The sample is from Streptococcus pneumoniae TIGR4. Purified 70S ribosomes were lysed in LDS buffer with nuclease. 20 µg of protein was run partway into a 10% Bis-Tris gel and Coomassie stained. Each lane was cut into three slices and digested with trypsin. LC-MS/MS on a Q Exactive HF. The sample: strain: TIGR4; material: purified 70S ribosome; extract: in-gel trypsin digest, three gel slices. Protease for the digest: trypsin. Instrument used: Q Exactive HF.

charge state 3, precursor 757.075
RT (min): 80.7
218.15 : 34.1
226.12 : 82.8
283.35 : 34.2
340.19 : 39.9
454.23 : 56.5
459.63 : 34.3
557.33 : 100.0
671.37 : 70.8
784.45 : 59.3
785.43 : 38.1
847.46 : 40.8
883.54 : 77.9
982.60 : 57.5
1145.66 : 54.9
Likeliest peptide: GATELLEANPQYVVLNPLEAK
Est. probability: 90%
Intensity explained: 71%
Species: Streptococcus pneumoniae
Order not fixed by the main ion series: G1-Q11, P17-E19, A20-K21
Assigned peaks: 218.15 = y2, 340.19 = internal PLE, 454.23 = b5-H2O, 557.33 = y5, 671.37 = y6, 784.45 = y7, 883.54 = y8, 982.60 = y9, 1145.66 = y10